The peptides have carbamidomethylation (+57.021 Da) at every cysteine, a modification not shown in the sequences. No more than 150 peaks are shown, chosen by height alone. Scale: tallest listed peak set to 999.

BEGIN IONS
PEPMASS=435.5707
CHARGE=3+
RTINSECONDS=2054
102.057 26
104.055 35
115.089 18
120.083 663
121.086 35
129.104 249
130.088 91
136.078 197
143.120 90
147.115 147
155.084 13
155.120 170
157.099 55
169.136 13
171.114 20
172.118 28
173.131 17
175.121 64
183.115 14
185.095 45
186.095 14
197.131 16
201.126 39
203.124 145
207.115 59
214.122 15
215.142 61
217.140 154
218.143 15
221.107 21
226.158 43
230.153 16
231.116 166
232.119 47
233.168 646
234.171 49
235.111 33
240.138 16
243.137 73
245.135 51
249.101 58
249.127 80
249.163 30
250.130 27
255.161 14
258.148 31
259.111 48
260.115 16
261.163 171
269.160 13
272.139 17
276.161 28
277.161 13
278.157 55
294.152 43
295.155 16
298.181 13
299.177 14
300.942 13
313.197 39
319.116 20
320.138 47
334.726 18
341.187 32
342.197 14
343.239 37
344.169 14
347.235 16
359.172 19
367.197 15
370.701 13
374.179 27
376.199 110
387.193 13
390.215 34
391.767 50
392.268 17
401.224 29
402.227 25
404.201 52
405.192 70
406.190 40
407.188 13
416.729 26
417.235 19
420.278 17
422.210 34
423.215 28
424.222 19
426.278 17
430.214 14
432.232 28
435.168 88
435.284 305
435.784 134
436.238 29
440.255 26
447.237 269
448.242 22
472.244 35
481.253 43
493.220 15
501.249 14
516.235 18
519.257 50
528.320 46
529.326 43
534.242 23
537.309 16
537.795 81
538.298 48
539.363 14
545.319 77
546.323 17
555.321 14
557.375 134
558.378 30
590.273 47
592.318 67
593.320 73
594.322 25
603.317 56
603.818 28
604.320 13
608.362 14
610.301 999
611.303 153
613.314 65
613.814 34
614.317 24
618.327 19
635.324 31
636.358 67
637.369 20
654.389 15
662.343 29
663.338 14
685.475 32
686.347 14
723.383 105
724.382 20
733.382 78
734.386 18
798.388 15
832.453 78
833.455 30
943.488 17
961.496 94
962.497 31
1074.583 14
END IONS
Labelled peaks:
m/z 147.115: y1 +K
m/z 276.161: y2 +E
m/z 534.242: y4 +EE
m/z 662.343: y5 +K
m/z 733.382: y6 +A
m/z 367.197: y6++
m/z 832.453: y7 +V
m/z 416.729: y7++
m/z 961.496: y8 +E
m/z 481.253: y8++
m/z 1074.583: y9 +I
m/z 537.795: y9++
m/z 603.317: y10++ +M
m/z 231.116: b2 +VM
m/z 129.104: y1-H2O
m/z 130.088: y1-NH3
m/z 258.148: y2-H2O
m/z 387.193: y3-H2O
m/z 516.235: y4-H2O
m/z 259.111: y4-NH3++
m/z 943.488: y8-H2O
m/z 472.244: y8-H2O++
m/z 203.124: a2
m/z 102.057: imm(E)
m/z 104.055: imm(M)
m/z 232.119: b2 isotope
m/z 538.298: y9++ isotope
m/z 603.818: y10++ isotope
m/z 604.320: y10++ 2nd isotope
m/z 734.386: y6 isotope
m/z 833.455: y7 isotope
m/z 962.497: y8 isotope
Call: VMIEVAKEEEK
ID confidence: confident, 99%
Lower-ranked matches: none close
Modified residues: none
Calculated mass: 1303.6694 Da
Intensity explained: 19%
Residues whose order the peaks leave open: none

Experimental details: Sample details: material: bacterial cells; medium: meat simulation medium; time: exponential growth phase. Digestion enzyme: trypsin. MS2 spectra: HCD, acquired on Q Exactive HF-X.